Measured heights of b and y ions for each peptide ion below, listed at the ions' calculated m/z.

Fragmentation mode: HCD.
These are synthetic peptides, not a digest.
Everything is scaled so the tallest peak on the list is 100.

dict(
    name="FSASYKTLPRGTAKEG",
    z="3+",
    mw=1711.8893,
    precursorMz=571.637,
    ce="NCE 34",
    data={1320.727: (5, "y12"), 1157.664: (21, "y11"), 1029.569: (97, "y10"), 928.521: (28, "y9"), 815.437: (75, "y8"), 785.383: (7, "b7"), 783.418: (100, "y15²⁺"), 754.915: (45, "b14²⁺"), 739.902: (89, "y14²⁺"), 704.383: (72, "y13²⁺"), 690.867: (24, "b13²⁺"), 660.867: (45, "y12²⁺"), 655.349: (6, "b12²⁺"), 579.336: (72, "y11²⁺"), 576.314: (5, "b10²⁺"), 562.283: (6, "y6"), 515.288: (38, "y10²⁺"), 464.764: (7, "y9²⁺"), 408.222: (10, "y8²⁺"), 404.214: (3, "y4"), 393.177: (10, "b4"), 333.177: (20, "y3"), 306.145: (9, "b3"), 235.108: (77, "b2"), 205.082: (18, "y2")}
)

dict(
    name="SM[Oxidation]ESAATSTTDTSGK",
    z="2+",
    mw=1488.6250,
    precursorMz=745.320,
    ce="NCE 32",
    data={1255.565: (66, "y13"), 1126.522: (76, "y12"), 1039.490: (53, "y11"), 968.453: (100, "y10"), 897.416: (96, "y9"), 796.368: (54, "y8"), 709.336: (24, "y7"), 694.271: (6, "b7"), 608.289: (11, "y6"), 593.224: (12, "b6"), 522.186: (11, "b5"), 507.241: (11, "y5"), 451.149: (22, "b4"), 392.214: (28, "y4"), 364.117: (40, "b3"), 291.166: (24, "y3"), 235.075: (99, "b2"), 204.134: (7, "y2"), 147.113: (8, "y1")}
)

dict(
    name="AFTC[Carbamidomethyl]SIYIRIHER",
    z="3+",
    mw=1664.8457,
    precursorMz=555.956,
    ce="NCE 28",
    data={797.912: (5, "y12²⁺"), 746.374: (1, "b12²⁺"), 724.377: (100, "y11²⁺"), 673.854: (35, "y10²⁺"), 593.838: (26, "y9²⁺"), 493.780: (4, "y7²⁺"), 480.191: (1, "b4"), 441.220: (1, "y3"), 412.248: (1, "y6²⁺"), 355.706: (1, "y5²⁺"), 320.160: (3, "b3"), 304.162: (1, "y2"), 219.113: (13, "b2"), 175.119: (3, "y1")}
)

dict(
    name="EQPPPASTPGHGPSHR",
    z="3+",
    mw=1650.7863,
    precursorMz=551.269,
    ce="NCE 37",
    data={1200.587: (33, "y12"), 1032.497: (12, "y10"), 945.465: (7, "y9"), 844.417: (56, "y8"), 747.365: (12, "y7"), 697.850: (22, "y14²⁺"), 649.323: (100, "y13²⁺"), 600.797: (59, "y12²⁺"), 553.284: (41, "y5"), 552.271: (20, "y11²⁺"), 516.752: (6, "y10²⁺"), 496.263: (13, "y4"), 422.712: (20, "y8²⁺"), 345.675: (10, "y6²⁺"), 277.146: (6, "y5²⁺"), 258.108: (17, "b2"), 175.119: (18, "y1")}
)

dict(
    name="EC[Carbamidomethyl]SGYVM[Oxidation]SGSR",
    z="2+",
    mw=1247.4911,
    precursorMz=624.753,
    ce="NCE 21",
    data={959.425: (62, "y9"), 872.393: (30, "y8"), 815.372: (20, "y7"), 652.308: (100, "y6"), 553.240: (88, "y5"), 480.216: (27, "y9²⁺"), 406.204: (42, "y4"), 319.172: (18, "y3"), 290.081: (32, "b2"), 175.119: (12, "y1")}
)

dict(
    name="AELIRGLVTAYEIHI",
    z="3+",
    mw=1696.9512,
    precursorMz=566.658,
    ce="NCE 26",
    data={1024.615: (9, "b10"), 953.578: (11, "b9"), 945.504: (8, "y8"), 852.530: (43, "b8"), 846.436: (52, "y7"), 813.964: (11, "y14²⁺"), 753.462: (43, "b7"), 749.443: (100, "y13²⁺"), 745.388: (40, "y6"), 692.901: (30, "y12²⁺"), 674.351: (70, "y5"), 640.378: (5, "b6"), 636.359: (6, "y11²⁺"), 594.343: (1, "b11²⁺"), 583.356: (3, "b5"), 512.811: (5, "b10²⁺"), 511.287: (18, "y4"), 477.293: (18, "b9²⁺"), 473.256: (3, "y8²⁺"), 426.769: (9, "b8²⁺"), 423.721: (21, "y7²⁺"), 382.245: (13, "y3"), 377.235: (17, "b7²⁺"), 373.198: (6, "y6²⁺"), 337.679: (14, "y5²⁺"), 314.171: (7, "b3"), 269.161: (28, "y2"), 201.087: (41, "b2"), 132.102: (3, "y1")}
)

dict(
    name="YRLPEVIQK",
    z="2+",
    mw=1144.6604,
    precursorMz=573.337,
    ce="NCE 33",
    data={999.562: (26, "b8"), 871.504: (72, "b7"), 826.503: (4, "y7"), 758.420: (100, "b6"), 713.419: (6, "y6"), 659.351: (76, "b5"), 487.324: (5, "y4"), 436.255: (3, "b7²⁺"), 433.256: (6, "b3"), 388.255: (7, "y3"), 379.713: (7, "b6²⁺"), 330.179: (5, "b5²⁺"), 320.172: (8, "b2"), 275.171: (15, "y2"), 147.113: (24, "y1")}
)

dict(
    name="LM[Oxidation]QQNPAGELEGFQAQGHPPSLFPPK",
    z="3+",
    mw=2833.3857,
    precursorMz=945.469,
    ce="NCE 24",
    data={1849.960: (1, "y17"), 1607.833: (2, "y15"), 1431.657: (1, "b13"), 1403.743: (1, "y13"), 1287.640: (17, "y24²⁺"), 1275.684: (2, "y12"), 1247.595: (4, "b23²⁺"), 1227.567: (1, "b11"), 1223.611: (12, "y23²⁺"), 1204.647: (1, "y11"), 1174.060: (1, "b22²⁺"), 1159.582: (32, "y22²⁺"), 1117.518: (1, "b21²⁺"), 1102.560: (100, "y21²⁺"), 1098.525: (1, "b10"), 1076.589: (3, "y10"), 1054.034: (7, "y20²⁺"), 1018.515: (24, "y19²⁺"), 990.005: (7, "y18²⁺"), 985.441: (2, "b9"), 976.950: (3, "b18²⁺"), 925.483: (11, "y17²⁺"), 882.508: (19, "y8"), 868.941: (6, "y16²⁺"), 856.398: (1, "b8"), 804.420: (10, "y15²⁺"), 799.377: (5, "b7"), 775.909: (2, "y14²⁺"), 728.340: (1, "b6"), 702.375: (3, "y13²⁺"), 638.346: (2, "y12²⁺"), 631.287: (26, "b5"), 602.827: (1, "y11²⁺"), 517.244: (14, "b4"), 510.287: (1, "y9²⁺"), 488.287: (2, "y4"), 441.758: (1, "y8²⁺"), 389.185: (11, "b3"), 341.218: (25, "y3"), 261.127: (17, "b2"), 244.166: (2, "y2"), 147.113: (1, "y1")}
)

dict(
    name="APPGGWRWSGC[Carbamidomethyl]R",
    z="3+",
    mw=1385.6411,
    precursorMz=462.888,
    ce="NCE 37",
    data={665.282: (8, "y5"), 609.783: (100, "y10²⁺"), 561.257: (21, "y9²⁺"), 532.746: (3, "y8²⁺"), 479.203: (6, "y4"), 380.193: (5, "b5"), 175.119: (89, "y1"), 169.097: (12, "b2")}
)